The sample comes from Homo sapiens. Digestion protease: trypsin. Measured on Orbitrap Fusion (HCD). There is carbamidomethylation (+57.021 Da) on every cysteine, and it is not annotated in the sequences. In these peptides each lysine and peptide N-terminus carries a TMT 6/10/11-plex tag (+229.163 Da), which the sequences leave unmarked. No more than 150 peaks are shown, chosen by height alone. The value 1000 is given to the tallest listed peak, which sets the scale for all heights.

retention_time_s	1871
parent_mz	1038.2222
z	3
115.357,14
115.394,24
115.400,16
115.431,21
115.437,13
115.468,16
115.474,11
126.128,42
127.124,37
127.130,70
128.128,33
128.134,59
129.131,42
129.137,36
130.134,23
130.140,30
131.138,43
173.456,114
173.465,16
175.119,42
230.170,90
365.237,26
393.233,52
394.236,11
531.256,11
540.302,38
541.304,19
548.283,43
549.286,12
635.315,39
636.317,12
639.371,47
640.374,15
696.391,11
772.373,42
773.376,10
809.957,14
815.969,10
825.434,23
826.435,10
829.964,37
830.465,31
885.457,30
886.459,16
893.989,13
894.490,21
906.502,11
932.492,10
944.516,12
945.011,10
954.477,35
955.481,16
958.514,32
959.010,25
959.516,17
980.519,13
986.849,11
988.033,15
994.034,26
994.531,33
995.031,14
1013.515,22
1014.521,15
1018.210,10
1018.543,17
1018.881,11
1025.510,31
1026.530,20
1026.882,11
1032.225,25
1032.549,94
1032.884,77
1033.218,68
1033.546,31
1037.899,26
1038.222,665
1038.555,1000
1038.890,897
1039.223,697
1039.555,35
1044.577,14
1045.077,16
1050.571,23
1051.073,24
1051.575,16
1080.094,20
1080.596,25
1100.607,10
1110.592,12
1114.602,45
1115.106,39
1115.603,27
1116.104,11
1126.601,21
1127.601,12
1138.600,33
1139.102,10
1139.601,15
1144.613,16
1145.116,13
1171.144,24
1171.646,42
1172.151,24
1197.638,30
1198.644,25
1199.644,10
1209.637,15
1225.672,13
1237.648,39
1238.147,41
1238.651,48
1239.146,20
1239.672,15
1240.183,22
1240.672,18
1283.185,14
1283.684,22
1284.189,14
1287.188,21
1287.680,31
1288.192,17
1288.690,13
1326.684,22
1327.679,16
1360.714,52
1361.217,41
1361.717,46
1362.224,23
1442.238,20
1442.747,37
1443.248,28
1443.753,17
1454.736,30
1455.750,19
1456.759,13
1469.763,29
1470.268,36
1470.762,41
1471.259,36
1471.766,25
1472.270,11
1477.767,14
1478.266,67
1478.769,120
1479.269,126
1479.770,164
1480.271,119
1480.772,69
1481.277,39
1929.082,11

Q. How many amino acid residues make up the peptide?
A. It contains 22 residues.

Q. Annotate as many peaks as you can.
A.
m/z 175.119: y1+ +R
m/z 548.283: y4+ +PFE
m/z 635.315: y5+ +S
m/z 772.373: y6+ +H
m/z 885.457: y7+ +L
m/z 1013.515: y8+ +Q
m/z 1126.601: y9+ +L
m/z 1197.638: y10+ +A
m/z 1326.684: y11+ +E
m/z 1454.736: y12+ +Q
m/z 906.502: y13++ +K
m/z 988.033: y14++ +Y
m/z 1044.577: y15++ +L
m/z 1080.094: y16++ +A
m/z 1144.613: y17++ +E
m/z 1237.648: y19++ +GE
m/z 1287.188: y20++ +V
m/z 1360.714: y21++ +F
m/z 393.233: b1+ +Y
m/z 540.302: b2+ +F
m/z 639.371: b3+ +V
m/z 696.391: b4+ +G
m/z 825.434: b5+ +E
m/z 954.477: b6+ +E
m/z 1025.510: b7+ +A
m/z 1138.600: b8+ +L
m/z 829.964: b10++ +YK
m/z 893.989: b11++ +Q
m/z 958.514: b12++ +E
m/z 994.034: b13++ +A
m/z 1050.571: b14++ +L
m/z 1114.602: b15++ +Q
m/z 1171.144: b16++ +L
m/z 1239.672: b17++ +H
m/z 1283.185: b18++ +S
m/z 1469.763: b21++ +PFE
m/z 531.256: y4-NH3+
m/z 365.237: a1+
m/z 1032.225: precursor-H2O+++
m/z 1032.549: precursor-NH3+++
m/z 1038.222: precursor+++
m/z 230.170: tag ion
m/z 126.128: reporter ion
m/z 127.124: reporter ion
m/z 127.130: reporter ion
m/z 128.128: reporter ion
m/z 128.134: reporter ion
m/z 129.131: reporter ion
m/z 129.137: reporter ion
m/z 130.134: reporter ion
m/z 130.140: reporter ion
m/z 131.138: reporter ion
m/z 394.236: b1+ iso1
m/z 541.304: b2+ iso1
m/z 549.286: y4+ iso1
m/z 636.317: y5+ iso1
m/z 640.374: b3+ iso1
m/z 773.376: y6+ iso1
m/z 826.435: b5+ iso1
m/z 830.465: b10++ iso1
m/z 886.459: y7+ iso1
m/z 894.490: b11++ iso1
m/z 955.481: b6+ iso1
m/z 959.010: b12++ iso1
m/z 959.516: b12++ iso2
m/z 994.531: b13++ iso1
m/z 995.031: b13++ iso2
m/z 1014.521: y8+ iso1
m/z 1032.884: precursor-NH3+++ iso1
m/z 1033.218: precursor-NH3+++ iso2
m/z 1033.546: precursor-NH3+++ iso3
m/z 1038.555: precursor+++ iso1
m/z 1038.890: precursor+++ iso2
m/z 1039.223: precursor+++ iso3
m/z 1045.077: y15++ iso1
m/z 1051.073: b14++ iso1
m/z 1051.575: b14++ iso2
m/z 1080.596: y16++ iso1
m/z 1115.106: b15++ iso1
m/z 1115.603: b15++ iso2
m/z 1116.104: b15++ iso3
m/z 1127.601: y9+ iso1
m/z 1139.601: b8+ iso1
m/z 1145.116: y17++ iso1
m/z 1171.646: b16++ iso1
m/z 1172.151: b16++ iso2
m/z 1198.644: y10+ iso1
m/z 1199.644: y10+ iso2
m/z 1238.147: y19++ iso1
m/z 1238.651: y19++ iso2
m/z 1239.146: y19++ iso3
m/z 1240.183: b17++ iso1
m/z 1283.684: b18++ iso1
m/z 1284.189: b18++ iso2
m/z 1287.680: y20++ iso1
m/z 1288.192: y20++ iso2
m/z 1288.690: y20++ iso3
m/z 1327.679: y11+ iso1
m/z 1361.217: y21++ iso1
m/z 1361.717: y21++ iso2
m/z 1362.224: y21++ iso3
m/z 1455.750: y12+ iso1
m/z 1456.759: y12+ iso2
m/z 1470.268: b21++ iso1
m/z 1470.762: b21++ iso2
m/z 1471.259: b21++ iso3

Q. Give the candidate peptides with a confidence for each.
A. YFVGEEALYKQEALQLHSPFER
Match confidence: very strong, 99%